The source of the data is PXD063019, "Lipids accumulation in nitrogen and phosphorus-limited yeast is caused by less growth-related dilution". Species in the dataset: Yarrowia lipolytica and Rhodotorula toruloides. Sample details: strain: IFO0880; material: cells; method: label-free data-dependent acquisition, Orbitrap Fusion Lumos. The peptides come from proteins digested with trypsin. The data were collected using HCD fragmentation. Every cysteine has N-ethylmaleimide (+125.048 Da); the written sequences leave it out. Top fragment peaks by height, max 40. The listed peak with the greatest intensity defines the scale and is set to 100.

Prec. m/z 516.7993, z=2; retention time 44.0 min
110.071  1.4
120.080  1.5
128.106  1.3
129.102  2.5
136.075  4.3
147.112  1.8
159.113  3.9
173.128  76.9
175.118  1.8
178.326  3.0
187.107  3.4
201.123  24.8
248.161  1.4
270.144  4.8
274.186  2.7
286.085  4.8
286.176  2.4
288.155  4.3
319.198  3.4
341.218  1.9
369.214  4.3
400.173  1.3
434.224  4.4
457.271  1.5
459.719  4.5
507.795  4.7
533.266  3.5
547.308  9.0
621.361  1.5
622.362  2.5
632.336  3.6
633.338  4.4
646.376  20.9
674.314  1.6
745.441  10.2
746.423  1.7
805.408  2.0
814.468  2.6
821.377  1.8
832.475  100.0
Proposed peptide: TVSVVIDATK
Confidence: 99%
Mods: none | Mass error: -2.2 ppm | Share of listed intensity explained: 85% | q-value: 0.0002 | Protein match: Uricase (FGENESH: predicted gene_13.118, A0A0K3CP09) | Position in protein: 130-139 | Neutral mass: 1031.584 Da
Fragment assignments:
129.102	y1-H2O
147.112	y1
159.113	VS-CO internal
173.128	a2
187.107	VS internal
201.123	b2
248.161	y2
270.144	b3-H2O
286.176	VSV internal
288.155	b3
319.198	y3
369.214	b4-H2O
434.224	y4
457.271	y9-H2O 2+
507.795	prec-H2O 2+
547.308	y5
646.376	y6
745.441	y7
814.468	y8-H2O
832.475	y8